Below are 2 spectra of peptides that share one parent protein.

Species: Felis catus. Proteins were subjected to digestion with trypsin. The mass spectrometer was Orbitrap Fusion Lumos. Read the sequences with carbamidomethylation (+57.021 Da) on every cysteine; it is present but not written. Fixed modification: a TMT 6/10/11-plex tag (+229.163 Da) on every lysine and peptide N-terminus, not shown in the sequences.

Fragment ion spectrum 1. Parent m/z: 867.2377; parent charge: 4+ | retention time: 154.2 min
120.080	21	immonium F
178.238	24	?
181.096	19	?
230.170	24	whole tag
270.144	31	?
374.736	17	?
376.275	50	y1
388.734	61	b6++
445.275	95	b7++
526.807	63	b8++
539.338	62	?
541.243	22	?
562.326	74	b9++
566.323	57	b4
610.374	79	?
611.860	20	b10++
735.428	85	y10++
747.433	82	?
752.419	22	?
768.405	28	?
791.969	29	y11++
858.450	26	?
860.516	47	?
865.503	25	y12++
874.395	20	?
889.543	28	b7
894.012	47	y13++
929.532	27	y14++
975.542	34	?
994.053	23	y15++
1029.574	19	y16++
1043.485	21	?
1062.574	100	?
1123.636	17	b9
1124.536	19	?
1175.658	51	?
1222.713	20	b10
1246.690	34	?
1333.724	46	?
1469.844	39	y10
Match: GHAAPILYAVWAEAGFLPEEELLNLRK, 99%

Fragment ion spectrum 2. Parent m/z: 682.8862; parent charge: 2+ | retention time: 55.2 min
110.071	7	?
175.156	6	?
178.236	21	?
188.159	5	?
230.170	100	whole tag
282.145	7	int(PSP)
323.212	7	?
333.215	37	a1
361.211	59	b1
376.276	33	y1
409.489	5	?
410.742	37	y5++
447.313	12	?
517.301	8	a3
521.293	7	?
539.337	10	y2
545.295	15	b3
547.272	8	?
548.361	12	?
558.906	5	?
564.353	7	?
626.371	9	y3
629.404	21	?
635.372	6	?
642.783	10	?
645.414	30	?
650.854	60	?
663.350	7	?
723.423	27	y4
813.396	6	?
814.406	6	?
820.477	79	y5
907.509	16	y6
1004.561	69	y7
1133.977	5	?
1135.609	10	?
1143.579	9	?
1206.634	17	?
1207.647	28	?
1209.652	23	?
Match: MPSPPSYK, 99%

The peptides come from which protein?
Transketolase (TKT, A0ABI7YVR3).

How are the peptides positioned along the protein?
GHAAPILYAVWAEAGFLPEEELLNLRK (76-102), MPSPPSYK (366-373).

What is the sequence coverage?
35 of the 686 residues, or 5%.